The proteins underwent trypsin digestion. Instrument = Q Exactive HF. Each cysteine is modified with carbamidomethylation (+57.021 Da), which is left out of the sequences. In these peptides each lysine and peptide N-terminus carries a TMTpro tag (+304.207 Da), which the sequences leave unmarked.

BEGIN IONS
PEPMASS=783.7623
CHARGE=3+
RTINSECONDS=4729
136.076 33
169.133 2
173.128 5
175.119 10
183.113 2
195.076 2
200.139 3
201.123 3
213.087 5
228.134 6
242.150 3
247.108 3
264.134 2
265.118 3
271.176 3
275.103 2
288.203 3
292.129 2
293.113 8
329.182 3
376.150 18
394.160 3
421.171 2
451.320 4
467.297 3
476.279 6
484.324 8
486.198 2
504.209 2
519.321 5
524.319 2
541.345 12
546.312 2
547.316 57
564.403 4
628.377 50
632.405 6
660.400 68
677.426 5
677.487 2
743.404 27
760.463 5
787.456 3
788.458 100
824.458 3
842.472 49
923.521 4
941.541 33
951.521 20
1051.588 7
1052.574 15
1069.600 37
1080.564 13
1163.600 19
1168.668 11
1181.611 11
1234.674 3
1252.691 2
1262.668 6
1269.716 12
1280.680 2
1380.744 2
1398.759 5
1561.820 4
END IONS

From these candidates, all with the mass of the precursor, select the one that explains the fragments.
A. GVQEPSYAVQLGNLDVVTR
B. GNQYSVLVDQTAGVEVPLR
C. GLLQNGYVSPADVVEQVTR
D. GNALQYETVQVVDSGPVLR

Selected: D, GNALQYETVQVVDSGPVLR. How many b and y ions does each candidate match? 1 for A, 7 for B, 1 for C and 22 for D.

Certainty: secure, 99%
Peak annotations:
ion	m/z
y1+	175.119
y2+	288.203
y4+	484.324
y5+	541.345
y5++	271.176
y6+	628.377
y7+	743.404
y8+	842.472
y9+	941.541
y10+	1069.600
y11+	1168.668
y12+	1269.716
y13+	1398.759
y14+	1561.820
b2+	476.279
b3+	547.316
b4+	660.400
b5+	788.458
b6+	951.521
b7+	1080.564
b8+	1181.611
b9+	1280.680
y4-NH3+	467.297
y5-NH3+	524.319
y8-H2O+	824.458
y10-H2O+	1051.588
y10-NH3+	1052.574
y12-NH3+	1252.691
y13-H2O+	1380.744
b8-H2O+	1163.600
b9-H2O+	1262.668
a3+	519.321
a4+	632.405
a5+	760.463
a6+	923.521
int. TV-CO	173.128
int. TV-H2O	183.113
int. VQ-CO	200.139
int. TV	201.123
int. VQ	228.134
int. LQ	242.150
int. QY-CO	264.134
int. YE-CO	265.118
int. YE-H2O	275.103
int. QY	292.129
int. YE	293.113
int. TVQ	329.182
int. YET-H2O	376.150
int. YET	394.160
int. QYE	421.171
immonium Y	136.076